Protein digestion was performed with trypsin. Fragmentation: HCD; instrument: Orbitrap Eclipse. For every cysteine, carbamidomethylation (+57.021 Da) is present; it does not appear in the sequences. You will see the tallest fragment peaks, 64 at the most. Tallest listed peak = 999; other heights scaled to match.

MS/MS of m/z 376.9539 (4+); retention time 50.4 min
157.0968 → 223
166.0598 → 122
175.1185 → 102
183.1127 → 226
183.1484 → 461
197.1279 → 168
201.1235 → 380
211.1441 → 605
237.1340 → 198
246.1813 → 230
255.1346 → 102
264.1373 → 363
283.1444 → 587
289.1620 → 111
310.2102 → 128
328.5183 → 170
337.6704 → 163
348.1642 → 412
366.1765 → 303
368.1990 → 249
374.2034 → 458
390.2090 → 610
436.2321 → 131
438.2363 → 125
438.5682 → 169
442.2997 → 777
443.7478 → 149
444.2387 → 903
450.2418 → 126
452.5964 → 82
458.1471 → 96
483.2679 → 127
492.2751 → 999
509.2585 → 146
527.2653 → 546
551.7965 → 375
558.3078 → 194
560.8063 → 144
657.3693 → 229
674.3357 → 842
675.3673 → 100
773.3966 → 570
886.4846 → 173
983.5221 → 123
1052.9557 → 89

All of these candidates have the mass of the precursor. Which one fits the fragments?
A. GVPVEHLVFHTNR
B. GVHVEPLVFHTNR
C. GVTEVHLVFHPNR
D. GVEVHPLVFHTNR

D
b and y ions with a match: 15 for A, 17 for B, 6 for C and 19 for D.

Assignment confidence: 99%
Peak assignments: [(157.10, "b2"), (175.12, "y1"), (183.15, "internal PL-CO"), (211.14, "internal PL"), (237.13, "internal VH"), (255.13, "y4-H2O²⁺"), (264.14, "y4²⁺"), (289.16, "y2"), (310.21, "internal PLV"), (328.52, "y8³⁺"), (337.67, "y5²⁺"), (348.16, "internal EVH-H2O"), (366.18, "internal EVH"), (374.20, "y9³⁺"), (390.21, "y3"), (443.75, "y7²⁺"), (444.24, "b12³⁺"), (450.24, "y11³⁺"), (483.27, "y12³⁺"), (492.28, "y8²⁺"), (509.26, "y4-H2O"), (527.27, "y4"), (551.80, "y9-H2O²⁺"), (558.31, "b10²⁺"), (560.81, "y9²⁺"), (674.34, "y5"), (773.40, "y6"), (886.48, "y7")]